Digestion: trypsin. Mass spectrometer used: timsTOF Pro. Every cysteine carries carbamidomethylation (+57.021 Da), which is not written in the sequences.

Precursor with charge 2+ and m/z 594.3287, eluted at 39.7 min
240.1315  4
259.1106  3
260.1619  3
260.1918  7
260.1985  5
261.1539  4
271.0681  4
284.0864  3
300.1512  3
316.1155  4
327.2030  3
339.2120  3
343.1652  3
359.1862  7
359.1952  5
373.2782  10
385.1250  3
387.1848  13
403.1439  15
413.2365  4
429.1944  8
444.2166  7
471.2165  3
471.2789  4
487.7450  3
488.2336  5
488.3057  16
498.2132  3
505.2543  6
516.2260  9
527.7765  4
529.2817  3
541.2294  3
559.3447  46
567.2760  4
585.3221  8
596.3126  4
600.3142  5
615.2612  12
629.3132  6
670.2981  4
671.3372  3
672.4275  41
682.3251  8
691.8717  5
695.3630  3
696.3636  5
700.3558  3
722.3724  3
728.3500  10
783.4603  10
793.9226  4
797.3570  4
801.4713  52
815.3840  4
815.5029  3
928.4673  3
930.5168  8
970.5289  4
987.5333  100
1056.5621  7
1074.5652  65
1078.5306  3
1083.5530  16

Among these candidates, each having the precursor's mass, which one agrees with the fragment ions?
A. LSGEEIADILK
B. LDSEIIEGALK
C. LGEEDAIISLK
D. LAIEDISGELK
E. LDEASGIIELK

The peptide is LSGEEIADILK (A). Per candidate, the matched b and y ions number 15 for A, 3 for B, 7 for C, 3 for D and 6 for E.

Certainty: secure, 99%
What each peak is: b3-H2O+ (240.1315) | y2+ (260.1985) | internal GEE (316.1155) | y3+ (373.2782) | b4+ (387.1848) | internal SGEE (403.1439) | internal IADI (413.2365) | internal GEEI (429.1944) | y4-NH3+ (471.2789) | a5+ (488.2336) | y4+ (488.3057) | b5-H2O+ (498.2132) | b5+ (516.2260) | y10-NH3++ (529.2817) | y5+ (559.3447) | precursor-H2O++ (585.3221) | b6+ (629.3132) | y6+ (672.4275) | b7+ (700.3558) | y7-H2O+ (783.4603) | b8-H2O+ (797.3570) | y7+ (801.4713) | b8+ (815.3840) | b9+ (928.4673) | y8+ (930.5168) | y9+ (987.5333) | y10-H2O+ (1056.5621) | y10+ (1074.5652)